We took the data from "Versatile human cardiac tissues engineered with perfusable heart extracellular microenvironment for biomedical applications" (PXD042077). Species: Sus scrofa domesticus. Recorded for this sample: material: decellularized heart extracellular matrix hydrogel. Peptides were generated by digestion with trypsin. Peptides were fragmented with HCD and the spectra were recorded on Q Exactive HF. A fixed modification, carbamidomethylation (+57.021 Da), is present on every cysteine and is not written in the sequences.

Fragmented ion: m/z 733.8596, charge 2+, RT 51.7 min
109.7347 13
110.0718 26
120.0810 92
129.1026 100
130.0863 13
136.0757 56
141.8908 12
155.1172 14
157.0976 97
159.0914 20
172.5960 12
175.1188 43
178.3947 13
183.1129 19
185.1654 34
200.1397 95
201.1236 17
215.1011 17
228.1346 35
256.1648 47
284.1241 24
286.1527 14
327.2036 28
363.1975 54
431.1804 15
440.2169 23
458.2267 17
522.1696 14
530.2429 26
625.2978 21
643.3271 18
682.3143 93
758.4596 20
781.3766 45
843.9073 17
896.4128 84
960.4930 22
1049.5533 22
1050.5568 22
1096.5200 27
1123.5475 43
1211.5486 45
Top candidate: (+43.01)-LVDSLDVGFDTSR
Confidence: high, 85%
Formula: C62H99N17O24; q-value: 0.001; Order taken from the database: F9-D10, T11-S12
Annotation: 129.10: a1+ | 157.10: b1+ | 682.31: y6+ | 120.08: immonium F | 896.41: y8+ | 363.20: y3+ | 256.16: b2+ | 1211.55: y11+ | 781.38: y7+ | 175.12: y1+ | 1096.52: y10+ | 440.22: b4-H2O+ | 625.30: y5+ | 183.11: int. SL-H2O | 458.23: b4+ | 215.10: int. VD | 201.12: int. SL